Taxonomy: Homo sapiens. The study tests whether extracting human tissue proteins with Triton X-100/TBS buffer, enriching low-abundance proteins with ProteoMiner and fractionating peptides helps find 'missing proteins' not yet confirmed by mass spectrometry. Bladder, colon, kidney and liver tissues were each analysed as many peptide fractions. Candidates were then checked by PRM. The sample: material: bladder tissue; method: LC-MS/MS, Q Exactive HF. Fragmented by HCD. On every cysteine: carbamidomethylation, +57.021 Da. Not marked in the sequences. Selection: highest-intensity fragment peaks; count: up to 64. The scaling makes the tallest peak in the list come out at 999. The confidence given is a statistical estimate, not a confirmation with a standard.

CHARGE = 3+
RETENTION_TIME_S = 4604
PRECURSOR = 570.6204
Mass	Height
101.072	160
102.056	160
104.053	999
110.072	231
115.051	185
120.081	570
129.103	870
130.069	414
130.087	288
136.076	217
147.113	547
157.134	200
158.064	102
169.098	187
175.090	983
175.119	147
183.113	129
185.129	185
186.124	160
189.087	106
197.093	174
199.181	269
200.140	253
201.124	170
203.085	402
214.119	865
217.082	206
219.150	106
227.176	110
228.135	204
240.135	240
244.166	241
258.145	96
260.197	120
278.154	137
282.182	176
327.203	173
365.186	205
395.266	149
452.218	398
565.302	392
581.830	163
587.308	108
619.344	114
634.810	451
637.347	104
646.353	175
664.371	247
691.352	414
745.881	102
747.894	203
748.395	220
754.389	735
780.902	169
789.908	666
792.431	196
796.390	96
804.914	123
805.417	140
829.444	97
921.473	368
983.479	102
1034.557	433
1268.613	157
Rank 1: MASEEKLEQVLSSMK
Estimated probability: 99%
Elemental formula: C71H124N18O26S2
Calculated monoisotopic mass: 1708.8376 Da
Mass error: +1.1 ppm
Bonds covered: 13 of 14
Source protein: Isocitrate dehydrogenase [NAD] subunit beta, mitochondrial (IDH3B, O43837)
Protein's organism: Homo sapiens
Measured neutral mass: 1708.839 Da
What each peak is:
m/z 101.072: imm. Q
m/z 102.056: imm. E
m/z 104.053: imm. M
m/z 129.103: y1-H2O
m/z 130.087: y1-NH3
m/z 147.113: y1
m/z 175.090: a2
m/z 183.113: int(LS-H2O)
m/z 189.087: int(SE-CO)
m/z 200.140: int(QV-CO)
m/z 201.124: int(LS)
m/z 203.085: b2
m/z 217.082: int(SE)
m/z 228.135: int(QV)
m/z 240.135: int(EK-H2O)
m/z 258.145: int(EK)
m/z 278.154: y2
m/z 365.186: y3
m/z 452.218: y4
m/z 565.302: y5
m/z 581.830: y10 2+
m/z 637.347: y11-H2O 2+
m/z 646.353: y11 2+
m/z 664.371: y6
m/z 745.881: y13-NH3 2+
m/z 754.389: y13 2+
m/z 780.902: y14-H2O 2+
m/z 789.908: y14 2+
m/z 792.431: y7
m/z 921.473: y8
m/z 1034.557: y9